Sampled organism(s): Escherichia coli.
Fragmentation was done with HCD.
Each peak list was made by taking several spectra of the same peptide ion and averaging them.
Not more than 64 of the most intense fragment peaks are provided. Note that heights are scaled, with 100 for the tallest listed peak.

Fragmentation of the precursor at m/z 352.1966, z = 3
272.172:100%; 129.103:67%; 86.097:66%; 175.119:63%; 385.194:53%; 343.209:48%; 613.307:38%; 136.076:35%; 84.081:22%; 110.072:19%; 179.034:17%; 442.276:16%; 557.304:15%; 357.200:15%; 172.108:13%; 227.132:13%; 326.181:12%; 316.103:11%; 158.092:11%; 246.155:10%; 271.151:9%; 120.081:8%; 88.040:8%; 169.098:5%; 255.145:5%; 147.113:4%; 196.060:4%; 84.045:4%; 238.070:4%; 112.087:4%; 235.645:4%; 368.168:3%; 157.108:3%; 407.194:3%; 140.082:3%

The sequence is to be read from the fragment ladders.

The 3+ precursor ion, m/z 352.1966, has neutral mass 1053.568 Da.

The y-ion series, read from the C-terminus, with a start of 19.018 (water plus a proton):
y1 175.119: +156.101 = R
y2 246.155: +71.036 = A
y3 343.209: +97.054 = P
y4 442.276: +99.067 = V
y5 557.304: +115.028 = D
End of the y ladder to MH+: 497.27 = a gap, not read here

The b series is read from the N-terminus and starts from a proton (1.007):
b2 271.151: +270.144 = a gap (could be N + R, in either order)
b3 385.194: +114.043 = N
b5 613.307: +228.113 = a gap (could be D + L/I, or E + V, or M + P, in either order)

Between the cleavages of b 385.194 and y 557.304, by the precursor mass: 113.08 = L/I

Sequence with mass gaps: [270.144]NLDVPAR. Each L may be isoleucine.

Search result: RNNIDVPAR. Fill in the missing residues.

Gap 270.144 -> RN (270.144)
The whole peptide comes to 1053.568 Da, against 1053.568 measured.

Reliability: near certain, 99%
Labelled peaks:
- 86.097: immonium L/I
- 88.040: immonium D
- 112.087: immonium R-17
- 157.108: y1-18
- 158.092: y1-17
- 169.098: int PA
- 172.108: y3^2
- 175.119: y1
- 246.155: y2
- 271.151: b2
- 326.181: y3-17
- 343.209: y3
- 357.200: a3
- 368.168: b3-17
- 385.194: b3
- 442.276: y4
- 557.304: y5
- 613.307: b5